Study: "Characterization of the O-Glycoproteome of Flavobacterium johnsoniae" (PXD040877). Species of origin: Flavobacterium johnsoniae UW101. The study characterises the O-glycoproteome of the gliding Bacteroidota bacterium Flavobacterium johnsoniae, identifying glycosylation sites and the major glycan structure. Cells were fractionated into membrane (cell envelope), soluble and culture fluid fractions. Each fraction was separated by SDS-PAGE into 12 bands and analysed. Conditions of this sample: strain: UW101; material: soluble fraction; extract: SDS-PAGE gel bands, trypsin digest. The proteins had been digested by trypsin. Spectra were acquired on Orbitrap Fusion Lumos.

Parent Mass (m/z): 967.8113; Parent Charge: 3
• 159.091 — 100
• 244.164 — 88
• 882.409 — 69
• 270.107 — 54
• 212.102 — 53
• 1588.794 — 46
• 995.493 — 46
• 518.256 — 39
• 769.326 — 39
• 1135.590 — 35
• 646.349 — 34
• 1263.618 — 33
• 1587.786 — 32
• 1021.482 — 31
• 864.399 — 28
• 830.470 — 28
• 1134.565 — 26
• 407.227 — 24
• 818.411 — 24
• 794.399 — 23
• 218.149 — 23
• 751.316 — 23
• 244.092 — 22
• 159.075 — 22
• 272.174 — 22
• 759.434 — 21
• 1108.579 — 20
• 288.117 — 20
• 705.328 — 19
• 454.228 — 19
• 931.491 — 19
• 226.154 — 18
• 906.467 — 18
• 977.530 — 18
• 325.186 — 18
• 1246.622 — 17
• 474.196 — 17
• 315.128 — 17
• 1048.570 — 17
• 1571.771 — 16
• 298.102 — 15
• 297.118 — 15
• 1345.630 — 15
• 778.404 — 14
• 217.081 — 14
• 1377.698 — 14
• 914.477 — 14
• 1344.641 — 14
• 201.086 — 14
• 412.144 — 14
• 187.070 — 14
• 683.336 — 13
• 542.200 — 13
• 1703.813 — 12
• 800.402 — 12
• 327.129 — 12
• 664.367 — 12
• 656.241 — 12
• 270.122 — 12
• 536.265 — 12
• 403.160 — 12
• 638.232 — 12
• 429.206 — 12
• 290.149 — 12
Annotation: 218.149 (y2 +AK), 518.256 (y5 +AND), 646.349 (y6 +K), 759.434 (y7 +L), 830.470 (y8 +A), 977.530 (y9 +F), 1048.570 (y10 +A), 201.086 (b2 +EA), 542.200 (b5 +M(ox)GH), 656.241 (b6 +N), 769.326 (b7 +L), 882.409 (b8 +I), 995.493 (b9 +I), 1108.579 (b10 +L), 683.336 (b12 2+ +QE), 429.206 (y4-H2O), 407.227 (y8-NH3 2+), 1246.622 (y12-NH3), 1377.698 (y26-H2O 2+), 638.232 (b6-H2O), 705.328 (b7-CH4SO), 751.316 (b7-H2O), 818.411 (b8-CH4SO), 864.399 (b8-H2O), 931.491 (b9-CH4SO), 270.107 (internal EGT-H2O), 288.117 (internal EGT), 290.149 (internal AFA), 297.118 (internal QEG-H2O), 315.128 (internal QEG)
Putative peptide: EAM(ox)GHNLIILQEGTDQSAFALKANDAK, 99%
Mods: oxidation on M3
Precursor mass error: -7.5 ppm
Explained intensity: 46%
Cleavages seen: 15 of 26
Taxon: Flavobacterium johnsoniae
Neutral mass: 2900.412 Da
Residues whose order the peaks leave open: E1-A2, M3-H5, Q11-E12, G13-S17, A23-D25, A26-K27